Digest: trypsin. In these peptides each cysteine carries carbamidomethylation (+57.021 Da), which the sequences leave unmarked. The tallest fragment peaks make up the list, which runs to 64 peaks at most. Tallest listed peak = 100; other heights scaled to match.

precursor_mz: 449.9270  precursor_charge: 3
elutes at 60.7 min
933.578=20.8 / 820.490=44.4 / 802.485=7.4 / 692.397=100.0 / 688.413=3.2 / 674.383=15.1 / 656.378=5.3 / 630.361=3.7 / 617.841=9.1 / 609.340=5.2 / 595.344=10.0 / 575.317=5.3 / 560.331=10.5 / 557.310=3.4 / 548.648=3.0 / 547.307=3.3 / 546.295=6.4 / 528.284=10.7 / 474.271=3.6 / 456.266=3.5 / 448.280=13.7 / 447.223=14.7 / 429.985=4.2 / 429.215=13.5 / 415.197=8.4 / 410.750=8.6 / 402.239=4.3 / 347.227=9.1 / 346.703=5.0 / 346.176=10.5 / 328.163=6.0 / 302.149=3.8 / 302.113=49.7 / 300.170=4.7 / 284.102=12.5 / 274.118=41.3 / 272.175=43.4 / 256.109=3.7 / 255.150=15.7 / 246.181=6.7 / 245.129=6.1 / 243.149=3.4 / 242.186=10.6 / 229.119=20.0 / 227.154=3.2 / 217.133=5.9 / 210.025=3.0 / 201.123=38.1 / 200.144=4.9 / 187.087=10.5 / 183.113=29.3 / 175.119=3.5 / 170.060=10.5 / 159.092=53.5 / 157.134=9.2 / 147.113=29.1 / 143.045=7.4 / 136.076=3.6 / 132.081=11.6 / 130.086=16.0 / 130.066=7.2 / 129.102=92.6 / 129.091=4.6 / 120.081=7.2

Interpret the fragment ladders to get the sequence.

A precursor at m/z 449.9270 with charge 3+ means a neutral mass of 1346.759 Da.

From a start of water plus a proton (19.018), the y ions read from the C-terminal end:
y1 147.113: +128.095 = K
y2 246.181: +99.068 = V
y3 347.227: +101.046 = T
y4 448.280: +101.053 = T
y5 595.344: +147.064 = F
y6 692.397: +97.053 = P
y7 820.490: +128.093 = K
y8 933.578: +113.088 = L/I
Delta (MH+ - last y): 414.19 = a gap of unknown composition

b ladder, starting at 1.007 for a proton, read from the N-terminus:
b2 229.119: +228.112 = a gap consistent with D + L/I, or E + V, or M + P
b3 415.197: +186.078 = W
b4 528.284: +113.087 = L/I
b5 656.378: +128.094 = K

What the steps support is [228.112]WLKPFTTVK; they leave the rest open. Each L may be isoleucine.

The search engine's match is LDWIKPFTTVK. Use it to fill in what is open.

228.112 = LD (calculated 228.111)
The whole peptide comes to 1346.760 Da, against 1346.759 measured.

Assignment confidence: 99%
Ions assigned:
y1	147.11
y2	246.18
y3	347.23
y4	448.28
y5	595.34
y6	692.40
y6^2	346.70
y7	820.49
y7^2	410.75
y8	933.58
y9^2	560.33
y10^2	617.84
b2	229.12
b3	415.20
b4	528.28
b5	656.38
y1-H2O	129.10
y1-NH3	130.09
y6-H2O	674.38
y7-H2O	802.49
y7-NH3^2	402.24
y10-NH3^2	609.34
a2	201.12
int PF-CO	217.13
int IK	242.19
int PF	245.13
int WI-CO	272.18
int DW-CO	274.12
int WI	300.17
int DW	302.11
int PFT-H2O	328.16
int PFT	346.18
int PFTT	447.22
int KPFT	474.27
int PFTTV	546.30
immonium F	120.08
immonium W	159.09